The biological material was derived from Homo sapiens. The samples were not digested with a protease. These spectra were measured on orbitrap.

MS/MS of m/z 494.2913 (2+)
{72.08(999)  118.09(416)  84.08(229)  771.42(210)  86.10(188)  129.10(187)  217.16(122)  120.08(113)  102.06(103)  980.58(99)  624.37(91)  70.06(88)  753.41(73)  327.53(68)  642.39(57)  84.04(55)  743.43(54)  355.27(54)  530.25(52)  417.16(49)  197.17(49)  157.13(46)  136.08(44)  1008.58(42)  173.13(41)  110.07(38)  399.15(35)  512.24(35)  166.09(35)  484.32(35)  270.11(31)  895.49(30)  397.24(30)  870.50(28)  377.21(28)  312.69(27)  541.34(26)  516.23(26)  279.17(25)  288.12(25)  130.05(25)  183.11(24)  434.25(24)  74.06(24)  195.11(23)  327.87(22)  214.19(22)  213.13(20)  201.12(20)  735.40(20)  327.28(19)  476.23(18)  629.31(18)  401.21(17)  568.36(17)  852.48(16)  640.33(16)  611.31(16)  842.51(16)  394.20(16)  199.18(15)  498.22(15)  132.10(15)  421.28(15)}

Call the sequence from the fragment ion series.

Charge 2+ and m/z 494.2913 put the neutral mass of the precursor at 986.568 Da.

We read the b series from the N-terminus, starting from a proton (1.007):
b(n) 355.27: +354.26 = an unresolved gap
b(n) 484.32: +129.05 = E
b(n) 541.34: +57.02 = G
b(n) 642.39: +101.05 = T
b(n) 771.42: +129.03 = E
b(n) 870.50: +99.08 = V
From the end of the b ladder to the whole peptide (MH+, less water): 99.06 = V

That gives [354.26]EGTEVV; these steps do not settle the rest.

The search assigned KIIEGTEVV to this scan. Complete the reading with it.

Gap 354.26 -> KII (354.263)
The whole peptide comes to 986.565 Da, against 986.568 measured.

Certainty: 99%
What each peak is:
mz,ion
118.09,y1
217.16,y2
355.27,b3
484.32,b4
541.34,b5
642.39,b6
771.42,b7
870.50,b8
624.37,b6-H2O
312.69,b6-H2O 2+
753.41,b7-H2O
377.21,b7-H2O 2+
214.19,a2
327.28,a3
743.43,a7
270.11,internal EGT-H2O
288.12,internal EGT
401.21,internal IEGT
417.16,internal EGTE
72.08,immonium V
74.06,immonium T
84.04,immonium E-H2O
84.08,immonium K-NH3
86.10,immonium L/I
102.06,immonium E